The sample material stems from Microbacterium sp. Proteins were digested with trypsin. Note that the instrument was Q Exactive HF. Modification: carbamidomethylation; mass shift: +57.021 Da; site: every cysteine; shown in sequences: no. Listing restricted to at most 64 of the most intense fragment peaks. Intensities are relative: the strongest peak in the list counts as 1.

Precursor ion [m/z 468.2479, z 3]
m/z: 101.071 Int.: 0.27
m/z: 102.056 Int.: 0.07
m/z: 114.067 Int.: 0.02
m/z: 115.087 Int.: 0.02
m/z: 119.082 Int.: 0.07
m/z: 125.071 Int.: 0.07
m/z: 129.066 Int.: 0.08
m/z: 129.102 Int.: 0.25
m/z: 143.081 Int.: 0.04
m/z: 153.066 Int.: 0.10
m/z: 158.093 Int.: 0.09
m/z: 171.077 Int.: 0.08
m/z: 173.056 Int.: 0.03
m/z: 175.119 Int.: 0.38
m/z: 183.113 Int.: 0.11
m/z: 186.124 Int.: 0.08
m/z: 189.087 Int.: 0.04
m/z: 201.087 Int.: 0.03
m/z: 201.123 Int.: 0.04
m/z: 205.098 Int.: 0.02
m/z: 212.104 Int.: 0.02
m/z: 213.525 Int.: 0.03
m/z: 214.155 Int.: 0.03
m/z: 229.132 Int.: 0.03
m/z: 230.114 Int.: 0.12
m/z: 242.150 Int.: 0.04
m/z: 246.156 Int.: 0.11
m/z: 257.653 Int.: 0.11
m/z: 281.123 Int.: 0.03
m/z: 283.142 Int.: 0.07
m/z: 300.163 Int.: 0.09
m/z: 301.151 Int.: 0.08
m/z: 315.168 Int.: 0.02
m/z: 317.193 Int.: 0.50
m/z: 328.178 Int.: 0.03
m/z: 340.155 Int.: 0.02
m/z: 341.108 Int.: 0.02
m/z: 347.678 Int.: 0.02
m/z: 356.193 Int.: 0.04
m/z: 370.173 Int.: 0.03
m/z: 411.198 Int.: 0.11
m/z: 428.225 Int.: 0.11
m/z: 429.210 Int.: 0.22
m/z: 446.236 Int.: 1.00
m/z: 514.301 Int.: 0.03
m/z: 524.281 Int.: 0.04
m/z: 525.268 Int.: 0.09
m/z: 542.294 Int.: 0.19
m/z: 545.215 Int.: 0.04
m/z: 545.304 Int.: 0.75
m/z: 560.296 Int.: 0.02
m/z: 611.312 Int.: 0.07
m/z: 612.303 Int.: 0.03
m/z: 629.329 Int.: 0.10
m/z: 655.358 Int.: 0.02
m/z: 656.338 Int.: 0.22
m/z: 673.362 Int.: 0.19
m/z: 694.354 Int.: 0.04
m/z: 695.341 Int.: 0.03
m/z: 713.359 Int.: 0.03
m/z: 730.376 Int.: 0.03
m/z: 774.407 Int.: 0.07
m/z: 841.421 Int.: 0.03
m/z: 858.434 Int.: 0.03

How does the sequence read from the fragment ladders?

Precursor at m/z 468.2479 and 3+, hence neutral mass 1401.722 Da.

y series (read from the C-terminus; start 19.018, water plus a proton):
y1 175.119: +156.101 = R
y2 246.156: +71.037 = A
y3 317.193: +71.037 = A
y4 446.236: +129.043 = E
y5 545.304: +99.068 = V
y6 673.362: +128.058 = Q
y7 774.407: +101.045 = T
MH+ minus the last y ion: 628.32 = a stretch of undetermined residues

The b ladder begins at 1.007 (a proton) and is read from the N-terminus:
b2 173.056: +172.049 = a gap that could be D + G
b3 301.151: +128.095 = K
b4 429.210: +128.059 = Q
b5 542.294: +113.084 = L/I
b6 629.329: +87.035 = S
b7 730.376: +101.047 = T
b8 858.434: +128.058 = Q

What the steps support is <172.049>KQLSTQVEAAR; they leave the rest open. Any L could be I.

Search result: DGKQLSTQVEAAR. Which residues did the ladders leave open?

DG accounts for the 172.049 gap (calc. 172.048).
The whole peptide comes to 1401.721 Da, against 1401.722 measured.

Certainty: secure, 99%
Labelled peaks: 446.236 -> y_4 | 545.304 -> y_5 | 317.193 -> y_3 | 175.119 -> y_1 | 101.071 -> Imm-Q | 656.338 -> y_6-NH3 | 429.210 -> b_4 | 542.294 -> b_5 | 673.362 -> y_6 | 230.114 -> internal TQ | 428.225 -> y_4-H2O | 183.113 -> internal LS-H2O | 246.156 -> y_2 | 411.198 -> b_4-H2O | 629.329 -> b_6 | 158.093 -> y_1-NH3 | 300.163 -> y_3-NH3 | 525.268 -> b_5-NH3 | 171.077 -> internal ST-H2O | 301.151 -> b_3 | 186.124 -> internal GK | 611.312 -> b_6-H2O | 774.407 -> y_7 | 102.056 -> Imm-E | 283.142 -> b_3-H2O | 189.087 -> internal ST | 242.150 -> internal QL | 201.123 -> internal LS | 524.281 -> b_5-H2O | 143.081 -> internal AA | 858.434 -> b_8 | 730.376 -> b_7 | 214.155 -> internal QL-CO | 173.056 -> b_2 | 201.087 -> internal EA | 514.301 -> a_5 | 328.178 -> y_6-H2O++ | 612.303 -> b_6-NH3 | 229.132 -> y_2-NH3 | 655.358 -> y_6-H2O | 212.104 -> internal TQ-H2O | 315.168 -> b_6++ | 115.087 -> internal AA-CO